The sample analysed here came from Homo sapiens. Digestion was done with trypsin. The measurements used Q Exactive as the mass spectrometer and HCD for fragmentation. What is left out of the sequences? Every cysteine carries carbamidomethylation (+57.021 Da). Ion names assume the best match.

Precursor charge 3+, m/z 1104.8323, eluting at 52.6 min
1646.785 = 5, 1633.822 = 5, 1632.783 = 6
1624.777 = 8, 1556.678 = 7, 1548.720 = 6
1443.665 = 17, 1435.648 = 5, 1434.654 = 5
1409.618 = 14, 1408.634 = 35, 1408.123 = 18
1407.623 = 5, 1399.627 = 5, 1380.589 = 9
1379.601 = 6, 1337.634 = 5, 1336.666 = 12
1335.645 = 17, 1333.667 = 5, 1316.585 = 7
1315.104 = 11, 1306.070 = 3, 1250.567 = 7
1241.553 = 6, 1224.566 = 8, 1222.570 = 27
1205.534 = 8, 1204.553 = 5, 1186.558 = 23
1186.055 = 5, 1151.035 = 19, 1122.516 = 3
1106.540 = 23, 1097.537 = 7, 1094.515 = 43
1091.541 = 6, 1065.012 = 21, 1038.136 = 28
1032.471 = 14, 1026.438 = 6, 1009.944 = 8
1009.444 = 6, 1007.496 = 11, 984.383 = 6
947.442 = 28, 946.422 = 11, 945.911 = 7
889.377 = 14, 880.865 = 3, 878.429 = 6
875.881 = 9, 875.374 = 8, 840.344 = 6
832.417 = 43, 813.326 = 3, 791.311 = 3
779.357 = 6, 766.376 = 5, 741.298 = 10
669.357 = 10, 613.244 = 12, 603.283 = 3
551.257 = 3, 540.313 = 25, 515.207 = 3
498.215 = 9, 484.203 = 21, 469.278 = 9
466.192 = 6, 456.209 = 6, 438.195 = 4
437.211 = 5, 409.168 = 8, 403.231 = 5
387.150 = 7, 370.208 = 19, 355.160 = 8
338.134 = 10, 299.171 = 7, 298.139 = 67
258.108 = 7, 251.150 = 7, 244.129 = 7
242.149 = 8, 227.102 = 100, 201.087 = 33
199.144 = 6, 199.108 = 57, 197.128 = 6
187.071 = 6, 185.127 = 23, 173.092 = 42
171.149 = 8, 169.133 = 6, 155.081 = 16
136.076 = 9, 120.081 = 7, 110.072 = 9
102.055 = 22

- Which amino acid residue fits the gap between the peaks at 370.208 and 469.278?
  The gap amounts to 99.070; the matching residue is valine (V) at residue mass 99.068.

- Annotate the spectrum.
  Imm-E: 102.055
Imm-F: 120.081
Imm-Y: 136.076
internal GP: 155.081
internal PV-28: 169.133
a2: 173.092
y1: 185.127
internal GE: 187.071
internal PV: 197.128
internal EP-28: 199.108
b2: 201.087
internal EP: 227.102
internal LQ: 242.149
internal EQ: 258.108
b3: 298.139
y2: 299.171
internal PEAG: 355.160
y3: 370.208
internal EEQ: 387.150
b4-18: 409.168
y4: 469.278
internal DR[+10.0083]DS: 484.203
b5: 498.215
y5: 540.313
y10-17(2+): 603.283
internal PEAGEE: 613.244
y6: 669.357
b8: 813.326
y7: 832.417
y8: 947.442
y18(2+): 1007.496
y29(3+): 1038.136
y19(2+): 1065.012
y9: 1094.515
y20(2+): 1122.516
y21(2+): 1151.035
y22(2+): 1186.558
y10-18: 1204.553
y10-17: 1205.534
y10: 1222.570
y23(2+): 1250.567
y24(2+): 1315.104
y11: 1335.645
y25(2+): 1379.601
y26-17(2+): 1399.627
y26(2+): 1408.123
y26(2+) 13C: 1408.634
y27-18(2+): 1434.654
y27(2+): 1443.665
y29(2+): 1556.678

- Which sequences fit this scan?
  AEPEAGEEQAGDDR[+10.0083]DSGGPVLQFDYEAVANR[+10.0083]
Chance of being right: 99%
Not ruled out: none close